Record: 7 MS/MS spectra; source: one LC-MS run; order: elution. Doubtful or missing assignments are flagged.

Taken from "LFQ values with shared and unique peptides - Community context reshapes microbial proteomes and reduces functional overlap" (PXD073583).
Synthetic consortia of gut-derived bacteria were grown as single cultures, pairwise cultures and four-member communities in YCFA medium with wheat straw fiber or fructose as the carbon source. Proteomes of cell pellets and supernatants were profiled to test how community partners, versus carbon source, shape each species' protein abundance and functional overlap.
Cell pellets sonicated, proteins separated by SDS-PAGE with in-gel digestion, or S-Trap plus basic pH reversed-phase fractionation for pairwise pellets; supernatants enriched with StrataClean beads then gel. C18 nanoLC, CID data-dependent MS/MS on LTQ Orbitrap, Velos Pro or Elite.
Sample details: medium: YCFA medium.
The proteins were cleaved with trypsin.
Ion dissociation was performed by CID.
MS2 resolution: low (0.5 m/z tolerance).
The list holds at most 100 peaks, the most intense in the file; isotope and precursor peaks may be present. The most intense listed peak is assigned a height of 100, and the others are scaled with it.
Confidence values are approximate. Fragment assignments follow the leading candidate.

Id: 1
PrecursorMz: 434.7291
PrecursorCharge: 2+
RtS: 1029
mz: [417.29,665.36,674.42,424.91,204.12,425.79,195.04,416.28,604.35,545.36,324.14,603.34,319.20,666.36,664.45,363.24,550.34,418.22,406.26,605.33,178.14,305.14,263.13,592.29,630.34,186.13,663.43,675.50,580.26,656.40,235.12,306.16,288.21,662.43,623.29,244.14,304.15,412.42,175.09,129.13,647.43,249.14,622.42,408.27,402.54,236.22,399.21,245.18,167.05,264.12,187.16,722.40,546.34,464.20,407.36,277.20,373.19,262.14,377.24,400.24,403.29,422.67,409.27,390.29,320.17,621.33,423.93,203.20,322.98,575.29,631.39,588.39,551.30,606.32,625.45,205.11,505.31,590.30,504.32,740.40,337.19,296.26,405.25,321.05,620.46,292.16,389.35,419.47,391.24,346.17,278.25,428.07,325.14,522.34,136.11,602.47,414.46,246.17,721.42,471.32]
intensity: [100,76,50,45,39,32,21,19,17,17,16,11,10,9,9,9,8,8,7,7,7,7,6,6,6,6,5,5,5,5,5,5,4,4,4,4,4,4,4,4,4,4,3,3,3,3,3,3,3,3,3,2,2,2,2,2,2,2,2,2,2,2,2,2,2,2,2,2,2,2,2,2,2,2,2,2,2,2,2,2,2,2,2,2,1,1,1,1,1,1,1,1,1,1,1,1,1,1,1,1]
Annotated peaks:
m/z 129.13: y1-H2O
m/z 167.05: a2
m/z 186.13: y2-H2O
m/z 195.04: b2
m/z 204.12: y2
m/z 319.20: y3
m/z 324.14: b3
m/z 545.36: y5
m/z 546.34: y5 isotope
m/z 550.34: b5
m/z 551.30: b5 isotope
m/z 647.43: b6-H2O
m/z 656.40: y6-H2O
m/z 665.36: b6
m/z 666.36: b6 isotope
m/z 674.42: y6
m/z 675.50: y6 isotope
m/z 722.40: b7
Leading candidate: GHEIIDGK
Certainty: fairly confident, 90%
Theoretical neutral mass: 867.4450 Da | Organism: Butyrivibrio fibrisolvens

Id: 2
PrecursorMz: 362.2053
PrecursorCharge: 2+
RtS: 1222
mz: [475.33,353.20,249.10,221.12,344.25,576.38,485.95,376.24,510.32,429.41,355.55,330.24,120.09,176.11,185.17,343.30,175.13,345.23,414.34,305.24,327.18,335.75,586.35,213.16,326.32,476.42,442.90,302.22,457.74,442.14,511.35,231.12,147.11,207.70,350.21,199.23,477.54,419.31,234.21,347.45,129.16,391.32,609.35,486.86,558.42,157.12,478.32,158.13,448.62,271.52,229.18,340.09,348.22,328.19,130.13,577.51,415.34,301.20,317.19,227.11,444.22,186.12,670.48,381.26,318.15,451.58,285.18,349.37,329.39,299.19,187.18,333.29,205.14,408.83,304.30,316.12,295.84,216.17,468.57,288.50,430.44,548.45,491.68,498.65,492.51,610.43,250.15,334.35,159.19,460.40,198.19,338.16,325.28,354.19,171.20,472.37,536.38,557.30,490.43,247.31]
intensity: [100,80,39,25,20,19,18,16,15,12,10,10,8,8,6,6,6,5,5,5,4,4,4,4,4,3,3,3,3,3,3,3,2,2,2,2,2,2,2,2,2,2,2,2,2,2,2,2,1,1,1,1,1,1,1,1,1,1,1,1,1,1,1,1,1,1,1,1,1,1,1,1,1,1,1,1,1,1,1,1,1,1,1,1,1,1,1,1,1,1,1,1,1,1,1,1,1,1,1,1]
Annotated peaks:
m/z 147.11: y1
m/z 221.12: a2
m/z 231.12: b2-H2O
m/z 234.21: y2
m/z 249.10: b2
m/z 305.24: y3
m/z 330.24: b3-H2O
m/z 353.20: parent-H2O 2+
m/z 376.24: y4
m/z 419.31: b4
m/z 475.33: y5
m/z 476.42: y5 isotope
m/z 576.38: y6
m/z 577.51: y6 isotope
Leading candidate: FTVAASK
Certainty: fairly confident, 95%
Theoretical neutral mass: 722.3963 Da | Organism: Butyrivibrio fibrisolvens

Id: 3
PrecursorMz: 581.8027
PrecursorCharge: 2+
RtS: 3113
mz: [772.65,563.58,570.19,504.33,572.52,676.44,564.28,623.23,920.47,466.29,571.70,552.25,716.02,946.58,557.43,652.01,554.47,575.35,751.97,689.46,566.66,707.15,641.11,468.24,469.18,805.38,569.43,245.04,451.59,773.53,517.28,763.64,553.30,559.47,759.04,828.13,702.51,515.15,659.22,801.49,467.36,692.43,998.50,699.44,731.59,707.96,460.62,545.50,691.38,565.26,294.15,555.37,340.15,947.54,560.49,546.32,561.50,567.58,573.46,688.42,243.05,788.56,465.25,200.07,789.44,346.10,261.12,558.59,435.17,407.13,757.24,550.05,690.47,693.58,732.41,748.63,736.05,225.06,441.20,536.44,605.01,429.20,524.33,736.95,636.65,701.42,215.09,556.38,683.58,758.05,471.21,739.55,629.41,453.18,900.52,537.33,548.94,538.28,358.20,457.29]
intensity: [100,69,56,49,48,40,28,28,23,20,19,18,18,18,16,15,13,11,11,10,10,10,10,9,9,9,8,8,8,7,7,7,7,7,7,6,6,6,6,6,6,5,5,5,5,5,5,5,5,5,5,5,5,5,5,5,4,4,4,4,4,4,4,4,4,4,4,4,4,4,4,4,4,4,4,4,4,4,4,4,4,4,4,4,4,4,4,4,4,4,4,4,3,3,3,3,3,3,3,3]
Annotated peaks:
m/z 215.09: a2
m/z 225.06: b2-H2O
m/z 243.05: b2
m/z 294.15: y2
m/z 340.15: b3-H2O
m/z 358.20: b3
m/z 407.13: y3
m/z 504.33: y4
m/z 570.19: b5-H2O
m/z 572.52: parent-H2O 2+
m/z 575.35: y5
m/z 659.22: b6
m/z 676.44: y6
m/z 805.38: y7
m/z 920.47: y8
m/z 998.50: b9-H2O
Leading candidate: EIDETAPLFK
Certainty: confident, 99%
Theoretical neutral mass: 1161.5918 Da | Organism: Butyrivibrio fibrisolvens

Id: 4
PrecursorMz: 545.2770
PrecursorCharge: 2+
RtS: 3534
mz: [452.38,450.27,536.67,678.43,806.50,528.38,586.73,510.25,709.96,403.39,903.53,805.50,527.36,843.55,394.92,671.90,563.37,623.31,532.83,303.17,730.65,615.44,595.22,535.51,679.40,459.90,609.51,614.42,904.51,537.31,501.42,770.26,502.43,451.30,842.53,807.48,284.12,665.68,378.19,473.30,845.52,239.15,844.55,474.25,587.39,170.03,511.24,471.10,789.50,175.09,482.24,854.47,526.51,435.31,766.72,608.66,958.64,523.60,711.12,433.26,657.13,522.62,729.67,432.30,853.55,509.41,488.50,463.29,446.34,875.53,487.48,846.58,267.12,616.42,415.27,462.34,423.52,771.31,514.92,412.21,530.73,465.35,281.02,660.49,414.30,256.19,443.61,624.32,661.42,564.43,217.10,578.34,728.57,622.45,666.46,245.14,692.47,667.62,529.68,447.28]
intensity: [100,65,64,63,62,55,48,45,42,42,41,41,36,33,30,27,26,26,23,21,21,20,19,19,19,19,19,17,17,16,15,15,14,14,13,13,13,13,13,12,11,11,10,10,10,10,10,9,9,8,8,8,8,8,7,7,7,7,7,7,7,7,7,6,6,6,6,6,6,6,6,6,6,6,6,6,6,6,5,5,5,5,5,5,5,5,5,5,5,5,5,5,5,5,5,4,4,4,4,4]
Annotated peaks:
m/z 175.09: y1
m/z 256.19: a2
m/z 284.12: b2
m/z 303.17: y2
m/z 412.21: b3
m/z 432.30: y3-H2O
m/z 433.26: y3-NH3
m/z 450.27: y3
m/z 451.30: y3 isotope
m/z 452.38: y7 2+
m/z 510.25: b4-NH3
m/z 511.24: b4-NH3 isotope
m/z 527.36: b4
m/z 536.67: parent-H2O 2+
m/z 563.37: y4
m/z 564.43: y4 isotope
m/z 623.31: b5-NH3
m/z 624.32: b5-NH3 isotope
m/z 660.49: y5-H2O
m/z 678.43: y5
m/z 679.40: y5 isotope
m/z 806.50: y6
m/z 807.48: y6 isotope
m/z 903.53: y7
m/z 904.51: y7 isotope
Leading candidate: WPQDLFQR
Certainty: confident, 98%
Theoretical neutral mass: 1088.5403 Da | Organism: Butyrivibrio fibrisolvens

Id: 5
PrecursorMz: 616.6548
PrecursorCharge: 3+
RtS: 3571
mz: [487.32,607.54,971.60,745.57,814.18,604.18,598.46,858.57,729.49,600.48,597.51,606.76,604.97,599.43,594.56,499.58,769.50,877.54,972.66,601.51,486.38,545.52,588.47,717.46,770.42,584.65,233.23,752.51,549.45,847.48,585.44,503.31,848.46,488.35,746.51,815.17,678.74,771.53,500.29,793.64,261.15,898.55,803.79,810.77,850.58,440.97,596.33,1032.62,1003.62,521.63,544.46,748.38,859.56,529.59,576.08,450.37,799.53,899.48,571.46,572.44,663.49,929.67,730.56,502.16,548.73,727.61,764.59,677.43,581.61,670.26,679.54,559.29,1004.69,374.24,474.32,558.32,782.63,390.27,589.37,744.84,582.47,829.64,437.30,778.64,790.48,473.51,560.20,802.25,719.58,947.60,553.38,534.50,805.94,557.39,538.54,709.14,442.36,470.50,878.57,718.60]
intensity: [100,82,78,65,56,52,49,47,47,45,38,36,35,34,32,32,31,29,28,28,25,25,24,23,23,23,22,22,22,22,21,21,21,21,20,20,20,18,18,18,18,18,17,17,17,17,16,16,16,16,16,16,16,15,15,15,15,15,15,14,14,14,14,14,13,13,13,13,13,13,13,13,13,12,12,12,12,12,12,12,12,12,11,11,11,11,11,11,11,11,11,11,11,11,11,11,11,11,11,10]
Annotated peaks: none
Leading candidate: unknown

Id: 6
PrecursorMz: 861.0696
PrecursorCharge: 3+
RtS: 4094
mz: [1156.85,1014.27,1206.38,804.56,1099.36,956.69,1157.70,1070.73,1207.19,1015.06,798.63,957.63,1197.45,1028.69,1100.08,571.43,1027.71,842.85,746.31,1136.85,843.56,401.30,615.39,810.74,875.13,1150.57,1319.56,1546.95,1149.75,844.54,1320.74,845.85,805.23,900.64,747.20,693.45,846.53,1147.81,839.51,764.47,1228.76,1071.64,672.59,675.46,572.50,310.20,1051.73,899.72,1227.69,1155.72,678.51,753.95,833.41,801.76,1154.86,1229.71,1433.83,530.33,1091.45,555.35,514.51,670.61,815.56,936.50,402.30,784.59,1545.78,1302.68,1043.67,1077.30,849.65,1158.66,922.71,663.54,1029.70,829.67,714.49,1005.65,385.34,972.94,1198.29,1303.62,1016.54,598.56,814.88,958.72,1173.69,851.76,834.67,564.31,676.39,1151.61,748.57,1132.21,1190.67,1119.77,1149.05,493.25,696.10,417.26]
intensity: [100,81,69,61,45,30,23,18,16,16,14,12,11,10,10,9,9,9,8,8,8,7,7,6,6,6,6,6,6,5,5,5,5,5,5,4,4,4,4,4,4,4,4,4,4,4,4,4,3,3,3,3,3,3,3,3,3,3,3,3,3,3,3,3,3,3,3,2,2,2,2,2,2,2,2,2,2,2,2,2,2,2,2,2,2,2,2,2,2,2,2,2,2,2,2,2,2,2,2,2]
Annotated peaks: none
Leading candidate: not identified

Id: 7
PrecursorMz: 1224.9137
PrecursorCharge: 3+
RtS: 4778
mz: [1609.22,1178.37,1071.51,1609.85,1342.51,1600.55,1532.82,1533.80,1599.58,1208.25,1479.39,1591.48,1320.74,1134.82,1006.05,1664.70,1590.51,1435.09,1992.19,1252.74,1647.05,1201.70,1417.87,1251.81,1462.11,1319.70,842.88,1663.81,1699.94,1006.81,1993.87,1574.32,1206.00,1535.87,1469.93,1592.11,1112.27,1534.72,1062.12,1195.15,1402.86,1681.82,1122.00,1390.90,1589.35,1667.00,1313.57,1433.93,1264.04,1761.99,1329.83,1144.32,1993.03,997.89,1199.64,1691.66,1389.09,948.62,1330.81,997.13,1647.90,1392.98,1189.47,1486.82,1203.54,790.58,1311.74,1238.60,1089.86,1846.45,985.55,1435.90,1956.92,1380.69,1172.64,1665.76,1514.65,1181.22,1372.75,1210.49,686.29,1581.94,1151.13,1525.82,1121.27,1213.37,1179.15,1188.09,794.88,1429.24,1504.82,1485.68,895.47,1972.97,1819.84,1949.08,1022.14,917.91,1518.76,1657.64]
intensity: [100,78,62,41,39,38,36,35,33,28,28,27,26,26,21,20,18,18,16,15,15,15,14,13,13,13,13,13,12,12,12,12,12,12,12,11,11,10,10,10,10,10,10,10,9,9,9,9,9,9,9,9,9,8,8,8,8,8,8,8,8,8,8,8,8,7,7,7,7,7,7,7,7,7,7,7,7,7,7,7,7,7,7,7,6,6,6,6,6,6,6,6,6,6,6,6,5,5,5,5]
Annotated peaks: none
Leading candidate: no peptide assigned